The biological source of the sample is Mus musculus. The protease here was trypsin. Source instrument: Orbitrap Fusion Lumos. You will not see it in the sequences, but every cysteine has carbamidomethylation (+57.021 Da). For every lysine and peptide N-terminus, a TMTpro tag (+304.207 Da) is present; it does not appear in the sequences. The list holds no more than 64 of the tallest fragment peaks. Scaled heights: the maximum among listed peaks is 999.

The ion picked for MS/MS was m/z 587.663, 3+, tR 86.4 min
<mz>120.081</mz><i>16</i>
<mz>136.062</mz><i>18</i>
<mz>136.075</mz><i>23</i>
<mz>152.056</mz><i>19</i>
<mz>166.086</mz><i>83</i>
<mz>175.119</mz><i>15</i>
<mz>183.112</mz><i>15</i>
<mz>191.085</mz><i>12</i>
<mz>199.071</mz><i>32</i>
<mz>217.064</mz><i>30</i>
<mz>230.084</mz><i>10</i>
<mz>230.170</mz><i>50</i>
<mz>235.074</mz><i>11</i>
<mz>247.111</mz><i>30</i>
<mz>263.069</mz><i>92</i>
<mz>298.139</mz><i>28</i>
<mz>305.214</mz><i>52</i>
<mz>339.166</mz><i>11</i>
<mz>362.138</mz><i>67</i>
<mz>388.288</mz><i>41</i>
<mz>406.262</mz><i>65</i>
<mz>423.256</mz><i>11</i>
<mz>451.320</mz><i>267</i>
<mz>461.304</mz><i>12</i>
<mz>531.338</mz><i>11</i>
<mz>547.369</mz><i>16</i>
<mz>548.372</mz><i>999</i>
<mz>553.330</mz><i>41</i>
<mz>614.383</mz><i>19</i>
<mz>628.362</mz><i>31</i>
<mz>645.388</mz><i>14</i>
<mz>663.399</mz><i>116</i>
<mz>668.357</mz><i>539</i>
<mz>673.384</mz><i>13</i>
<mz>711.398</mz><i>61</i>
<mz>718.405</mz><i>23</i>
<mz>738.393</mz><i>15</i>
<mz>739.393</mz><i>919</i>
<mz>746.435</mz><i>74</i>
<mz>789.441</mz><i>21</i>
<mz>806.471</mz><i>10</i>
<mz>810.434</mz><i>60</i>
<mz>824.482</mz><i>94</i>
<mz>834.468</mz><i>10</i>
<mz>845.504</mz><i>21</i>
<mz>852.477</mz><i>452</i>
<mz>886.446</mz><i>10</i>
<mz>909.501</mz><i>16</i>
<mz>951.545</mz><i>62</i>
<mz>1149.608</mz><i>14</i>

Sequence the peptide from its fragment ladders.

With m/z 587.663 and charge 3+, the precursor has a neutral mass of 1759.967 Da.

y series, reading in from the C-terminus, initial value water plus a proton (19.018):
y1 451.320: +432.302 = K(+304.21)
y2 548.372: +97.052 = P
y3 663.399: +115.027 = D
y4 810.434: +147.035 = M(+15.99)
y5 909.501: +99.067 = V
Taking the last y ion from MH+ leaves 851.47 = a gap of unknown composition

b series from the N-terminal end, starting value H+ (1.007):
b1 406.262: +405.255 = T with the terminal +304.21
b2 553.330: +147.068 = F
b3 668.357: +115.027 = D
b4 739.393: +71.036 = A
b5 852.477: +113.084 = L/I
b6 951.545: +99.068 = V

Sequence matched: TFDAIVM(ox)DPK (theoretical mass 1759.968 Da). The masses do not tell L from I, so that choice is not read from the ladders.

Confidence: 0.99
What each peak is: [(120.081, "immonium F"), (235.074, "int. M(ox)D-CO"), (247.111, "int. VM(ox)"), (263.069, "int. M(ox)D"), (305.214, "whole tag"), (362.138, "int. VM(ox)D"), (406.262, "b1"), (451.320, "y1"), (548.372, "y2"), (553.330, "b2"), (645.388, "y3-H2O"), (663.399, "y3"), (668.357, "b3"), (711.398, "a4"), (739.393, "b4"), (746.435, "y4-CH4SO"), (810.434, "y4"), (824.482, "a5"), (834.468, "b5-H2O"), (845.504, "y5-CH4SO"), (852.477, "b5"), (909.501, "y5"), (951.545, "b6"), (1149.608, "b8-CH4SO")]